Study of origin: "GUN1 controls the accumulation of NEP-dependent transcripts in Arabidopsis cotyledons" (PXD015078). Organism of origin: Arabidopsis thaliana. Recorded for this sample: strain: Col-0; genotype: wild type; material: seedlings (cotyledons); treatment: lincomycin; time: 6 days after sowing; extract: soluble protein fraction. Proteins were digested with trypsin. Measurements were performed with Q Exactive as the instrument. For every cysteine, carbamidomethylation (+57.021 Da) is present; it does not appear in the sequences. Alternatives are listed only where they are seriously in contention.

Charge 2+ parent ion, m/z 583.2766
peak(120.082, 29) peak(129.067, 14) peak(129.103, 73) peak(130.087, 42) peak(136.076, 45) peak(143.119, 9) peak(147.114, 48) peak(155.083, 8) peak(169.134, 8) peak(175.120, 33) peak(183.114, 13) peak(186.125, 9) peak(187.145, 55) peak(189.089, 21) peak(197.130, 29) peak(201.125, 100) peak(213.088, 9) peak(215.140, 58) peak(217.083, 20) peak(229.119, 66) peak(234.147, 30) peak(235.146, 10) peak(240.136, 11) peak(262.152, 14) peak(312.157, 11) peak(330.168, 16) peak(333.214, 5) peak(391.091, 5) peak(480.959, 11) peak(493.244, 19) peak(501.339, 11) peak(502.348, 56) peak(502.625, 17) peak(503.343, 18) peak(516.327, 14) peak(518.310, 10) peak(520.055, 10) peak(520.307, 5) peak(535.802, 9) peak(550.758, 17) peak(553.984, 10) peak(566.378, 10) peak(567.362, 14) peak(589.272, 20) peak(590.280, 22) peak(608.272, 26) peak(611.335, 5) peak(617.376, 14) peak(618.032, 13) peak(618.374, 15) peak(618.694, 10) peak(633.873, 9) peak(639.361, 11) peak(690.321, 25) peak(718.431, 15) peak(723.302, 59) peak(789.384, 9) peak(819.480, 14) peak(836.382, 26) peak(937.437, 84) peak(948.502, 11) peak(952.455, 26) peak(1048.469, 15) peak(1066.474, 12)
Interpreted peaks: 147.114 y1; 234.147 y2; 333.214 y3; 493.244 y4; 608.272 y5; 723.302 y6; 836.382 y7; 937.437 y8; 1066.474 y9; 229.119 b2; 330.168 b3; 129.103 y1-18; 130.087 y1-17; 1048.469 y9-18; 312.157 b3-18; 201.125 a2; 391.091 internal-DDC
Call: VETLDDCVSK - very high
Calculated mass: 1164.5333 Da; Error: +4.6 ppm; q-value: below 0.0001